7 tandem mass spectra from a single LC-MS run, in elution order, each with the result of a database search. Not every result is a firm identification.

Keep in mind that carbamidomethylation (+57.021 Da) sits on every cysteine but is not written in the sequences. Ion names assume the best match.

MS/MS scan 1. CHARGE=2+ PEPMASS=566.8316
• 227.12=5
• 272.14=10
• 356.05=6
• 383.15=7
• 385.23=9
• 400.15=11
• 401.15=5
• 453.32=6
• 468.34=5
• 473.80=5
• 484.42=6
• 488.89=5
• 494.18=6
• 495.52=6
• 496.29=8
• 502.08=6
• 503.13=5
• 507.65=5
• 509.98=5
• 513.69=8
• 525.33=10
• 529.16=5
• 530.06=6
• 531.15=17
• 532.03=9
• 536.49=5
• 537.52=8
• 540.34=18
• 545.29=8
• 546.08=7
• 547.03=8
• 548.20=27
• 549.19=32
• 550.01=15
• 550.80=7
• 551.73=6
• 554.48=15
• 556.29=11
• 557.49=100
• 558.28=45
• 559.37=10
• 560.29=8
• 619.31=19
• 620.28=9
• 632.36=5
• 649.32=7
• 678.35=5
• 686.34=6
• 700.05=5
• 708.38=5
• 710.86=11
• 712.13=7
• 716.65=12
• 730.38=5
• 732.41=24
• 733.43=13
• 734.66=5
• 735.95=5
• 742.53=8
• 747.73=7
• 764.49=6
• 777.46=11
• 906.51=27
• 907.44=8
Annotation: y(2) at 272.14 | y(3) at 385.23 | y(4) at 548.20 | y(5) at 619.31 | y(6) at 732.41 | b(4) at 400.15 | b(4)-NH3 at 383.15 | b(5)-NH3 at 496.29 | b(7)-NH3 at 730.38 | a(6) at 556.29 | parent-H2O++ at 557.49 | y(5) isotope at 620.28 | y(6) isotope at 733.43
Possible sequences:
#1 QTGILAYIPR at M+1 [99%]
Modified residues: none; Share of listed intensity explained: 35%; Observed mass: 1131.649 Da (M+1 peak); Order not shown by the fragments: Q1-I4, P9-R10

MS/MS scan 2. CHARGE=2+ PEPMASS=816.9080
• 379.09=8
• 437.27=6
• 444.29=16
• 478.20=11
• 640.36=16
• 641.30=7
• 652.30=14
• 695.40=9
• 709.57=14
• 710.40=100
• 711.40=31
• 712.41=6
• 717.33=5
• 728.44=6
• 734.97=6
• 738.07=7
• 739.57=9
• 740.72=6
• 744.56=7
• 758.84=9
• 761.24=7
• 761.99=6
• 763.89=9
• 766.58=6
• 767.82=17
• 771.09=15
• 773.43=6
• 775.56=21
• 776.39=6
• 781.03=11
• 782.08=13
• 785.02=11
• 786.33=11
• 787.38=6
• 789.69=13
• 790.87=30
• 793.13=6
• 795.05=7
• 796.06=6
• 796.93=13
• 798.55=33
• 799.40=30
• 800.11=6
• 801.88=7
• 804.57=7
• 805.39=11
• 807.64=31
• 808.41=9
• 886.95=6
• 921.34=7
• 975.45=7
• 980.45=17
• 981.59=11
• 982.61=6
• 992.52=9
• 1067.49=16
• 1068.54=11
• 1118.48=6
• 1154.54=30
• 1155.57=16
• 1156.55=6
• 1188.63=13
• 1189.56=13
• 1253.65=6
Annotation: y(3) at 437.27 | y(8) at 980.45 | y(9) at 1067.49 | y(10) at 1154.54 | y(11) at 1253.65 | y(13)++ at 744.56 | b(4) at 379.09 | b(5) at 478.20 | b(7) at 652.30 | parent-H2O++ at 807.64 | y(8) isotope at 981.59 | y(9) isotope at 1068.54 | y(10) isotope at 1155.57
Possible sequences:
#1 SGYAVSSPVFAEYVR at M+1 [85%]
Modified residues: none; Share of listed intensity explained: 22%; Observed mass: 1631.801 Da (M+1 peak); Order not shown by the fragments: S1-G2, Y3-A4, P8-E12, Y13-R15

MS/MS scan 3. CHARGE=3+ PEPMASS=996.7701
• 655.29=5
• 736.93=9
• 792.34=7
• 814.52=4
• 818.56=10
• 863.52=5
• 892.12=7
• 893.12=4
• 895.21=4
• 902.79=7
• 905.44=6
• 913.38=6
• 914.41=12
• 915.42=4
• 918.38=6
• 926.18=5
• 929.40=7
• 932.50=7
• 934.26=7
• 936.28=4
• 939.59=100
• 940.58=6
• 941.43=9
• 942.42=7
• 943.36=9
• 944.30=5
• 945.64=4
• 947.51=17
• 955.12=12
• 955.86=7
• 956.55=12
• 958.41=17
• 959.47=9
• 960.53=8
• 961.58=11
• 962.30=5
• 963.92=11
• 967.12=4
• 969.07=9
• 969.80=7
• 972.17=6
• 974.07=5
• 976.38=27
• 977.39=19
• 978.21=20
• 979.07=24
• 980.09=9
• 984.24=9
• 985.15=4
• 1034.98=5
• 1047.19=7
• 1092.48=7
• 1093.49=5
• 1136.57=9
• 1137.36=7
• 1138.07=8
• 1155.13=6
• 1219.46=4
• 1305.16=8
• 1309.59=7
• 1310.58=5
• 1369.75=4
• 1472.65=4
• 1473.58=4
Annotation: y(7) at 792.34 | y(10) at 1092.48 | y(12) at 1309.59 | y(13) at 1472.65 | y(13)++ at 736.93 | y(14)++ at 818.56 | y(15)++ at 892.12 | y(18)++ at 1047.19 | b(24)++ at 1305.16 | b(10)-H2O at 976.38 | b(17)-H2O++ at 939.59 | b(10)-H2O isotope at 977.39 | y(10) isotope at 1093.49 | y(12) isotope at 1310.58 | y(13) isotope at 1473.58
Possible sequences:
#1 DTVSFGSNSVPNFYYGCGQDNEGLFGR at M+1 [80%]
Observed mass: 2987.288 Da (M+1 peak)

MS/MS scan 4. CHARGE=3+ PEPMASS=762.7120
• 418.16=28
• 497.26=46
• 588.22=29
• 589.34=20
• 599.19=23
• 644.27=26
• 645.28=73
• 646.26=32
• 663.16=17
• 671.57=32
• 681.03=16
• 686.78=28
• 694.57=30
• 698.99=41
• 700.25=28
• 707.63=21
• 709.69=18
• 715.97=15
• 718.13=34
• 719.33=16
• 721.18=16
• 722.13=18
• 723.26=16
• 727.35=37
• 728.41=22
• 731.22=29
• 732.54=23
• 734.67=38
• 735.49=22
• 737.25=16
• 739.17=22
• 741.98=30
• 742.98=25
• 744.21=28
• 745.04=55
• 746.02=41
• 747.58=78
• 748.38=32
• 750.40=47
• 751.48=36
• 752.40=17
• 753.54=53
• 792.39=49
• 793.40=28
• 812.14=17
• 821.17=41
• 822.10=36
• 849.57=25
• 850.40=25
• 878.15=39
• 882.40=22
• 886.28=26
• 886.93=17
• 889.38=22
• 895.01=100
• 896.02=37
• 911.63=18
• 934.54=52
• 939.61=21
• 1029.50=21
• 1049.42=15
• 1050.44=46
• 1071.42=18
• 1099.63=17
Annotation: y(3) at 418.16 | y(5) at 588.22 | y(6) at 645.28 | y(7) at 792.39 | y(8) at 939.61 | y(10)++ at 599.19 | y(12)++ at 698.99 | y(13)++ at 734.67 | y(16)++ at 895.01 | b(5) at 497.26 | b(6) at 644.27 | b(7) at 731.22 | b(9) at 889.38 | b(14)++ at 747.58 | b(16)++ at 849.57 | b(17)++ at 878.15 | b(18)++ at 934.54 | b(15)++ or y(15)++ at 821.17 | y(6) isotope at 646.26 | y(7) isotope at 793.40
Possible sequences:
#1 VSPNVFSSASLEQFFGGLDQR at M+1 [99%]
Modified residues: none; Share of listed intensity explained: 42%; Observed mass: 2285.114 Da (M+1 peak); Order not shown by the fragments: V1-V5, S10-L11, E12-Q13, D19-R21

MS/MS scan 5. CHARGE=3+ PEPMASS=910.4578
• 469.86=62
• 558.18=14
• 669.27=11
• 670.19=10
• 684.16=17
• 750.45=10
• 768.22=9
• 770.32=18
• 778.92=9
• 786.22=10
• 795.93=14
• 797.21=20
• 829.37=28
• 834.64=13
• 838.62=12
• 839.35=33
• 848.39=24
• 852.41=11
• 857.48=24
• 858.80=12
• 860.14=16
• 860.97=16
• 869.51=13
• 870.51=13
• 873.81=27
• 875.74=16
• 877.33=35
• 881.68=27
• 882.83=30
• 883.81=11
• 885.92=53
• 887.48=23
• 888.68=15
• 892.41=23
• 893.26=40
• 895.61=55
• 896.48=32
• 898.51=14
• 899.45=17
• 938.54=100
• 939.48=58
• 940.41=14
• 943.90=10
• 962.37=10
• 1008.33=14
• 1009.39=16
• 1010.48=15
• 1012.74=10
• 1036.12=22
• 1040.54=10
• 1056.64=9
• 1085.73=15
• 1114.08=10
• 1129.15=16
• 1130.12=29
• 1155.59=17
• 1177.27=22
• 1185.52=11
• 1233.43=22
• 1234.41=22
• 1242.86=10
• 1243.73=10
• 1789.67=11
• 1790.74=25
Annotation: y(5) at 558.18 | y(9) at 938.54 | y(9)++ at 469.86 | y(14)++ at 778.92 | y(22)++ at 1233.43 | b(9) at 1008.33 | b(14)++ at 839.35 | b(15) at 1789.67 | b(15)++ at 895.61 | b(16)++ at 943.90 | b(18)++ at 1036.12 | b(19)++ at 1085.73 | b(20)++ at 1129.15 | b(21)++ at 1185.52 | b(22)++ at 1242.86 | y(9) isotope at 939.48
Possible sequences:
#1 DFSEDLMAVYDFDKIPALVSLNPK at M+2 [99%]
Modified residues: none; Share of listed intensity explained: 34%; Observed mass: 2728.352 Da (M+2 peak); Order not shown by the fragments: D1-F2, S3-V9, D11-K14, A17-L18, P23-K24

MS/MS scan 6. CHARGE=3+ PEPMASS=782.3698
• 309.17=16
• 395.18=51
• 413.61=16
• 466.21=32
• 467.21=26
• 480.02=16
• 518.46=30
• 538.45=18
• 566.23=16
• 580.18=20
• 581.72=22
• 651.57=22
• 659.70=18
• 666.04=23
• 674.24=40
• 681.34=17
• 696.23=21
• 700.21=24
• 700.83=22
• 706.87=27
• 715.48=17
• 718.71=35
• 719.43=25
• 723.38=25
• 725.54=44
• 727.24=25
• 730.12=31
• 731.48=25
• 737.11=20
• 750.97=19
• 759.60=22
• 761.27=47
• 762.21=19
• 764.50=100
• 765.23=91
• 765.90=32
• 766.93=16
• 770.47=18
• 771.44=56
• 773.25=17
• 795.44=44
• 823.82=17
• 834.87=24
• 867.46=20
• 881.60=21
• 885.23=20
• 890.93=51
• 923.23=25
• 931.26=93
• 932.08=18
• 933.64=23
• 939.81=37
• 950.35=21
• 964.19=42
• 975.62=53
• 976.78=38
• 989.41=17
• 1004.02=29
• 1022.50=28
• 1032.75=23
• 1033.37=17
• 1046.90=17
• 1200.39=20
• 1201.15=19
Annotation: y(3) at 395.18 | y(4) at 466.21 | y(7) at 795.44 | y(13)++ at 771.44 | b(7) at 674.24 | b(11)++ at 581.72 | b(13)++ at 718.71 | b(17)++ at 939.81 | b(18)++ at 975.62 | b(19)++ at 1004.02 | b(16)-H2O++ at 881.60
Possible sequences:
#1 LFDGAAVENLMDCIETVAGYR at M+1 [90%]
Modified residues: only the fixed ones; Share of listed intensity explained: 22%; Observed mass: 2344.088 Da (M+1 peak); Order not shown by the fragments: L1-V7, N9-M11, D12-C13, E15-V17, Y20-R21

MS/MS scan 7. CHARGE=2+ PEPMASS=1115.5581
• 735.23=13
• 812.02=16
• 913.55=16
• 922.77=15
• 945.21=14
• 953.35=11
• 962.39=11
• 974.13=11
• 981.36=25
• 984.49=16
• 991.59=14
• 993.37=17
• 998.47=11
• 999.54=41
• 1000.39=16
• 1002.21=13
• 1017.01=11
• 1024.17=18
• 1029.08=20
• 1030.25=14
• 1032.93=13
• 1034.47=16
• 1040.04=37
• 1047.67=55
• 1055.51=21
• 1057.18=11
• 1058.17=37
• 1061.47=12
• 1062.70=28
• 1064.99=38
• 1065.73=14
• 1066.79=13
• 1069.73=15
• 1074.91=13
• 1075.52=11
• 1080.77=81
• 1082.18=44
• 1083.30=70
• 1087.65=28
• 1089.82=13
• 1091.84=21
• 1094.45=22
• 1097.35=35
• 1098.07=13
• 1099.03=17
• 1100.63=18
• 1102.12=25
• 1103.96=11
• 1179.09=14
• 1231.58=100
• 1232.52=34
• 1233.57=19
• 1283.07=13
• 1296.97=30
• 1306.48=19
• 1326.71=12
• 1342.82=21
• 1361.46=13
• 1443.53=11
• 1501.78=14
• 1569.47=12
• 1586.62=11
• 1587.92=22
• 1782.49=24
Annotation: -
Possible sequences: no reliable match
Observed mass: 2229.102 Da

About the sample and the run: Protease: trypsin. The method of fragmentation was CID. Fragment m/z values are accurate only to about 0.5.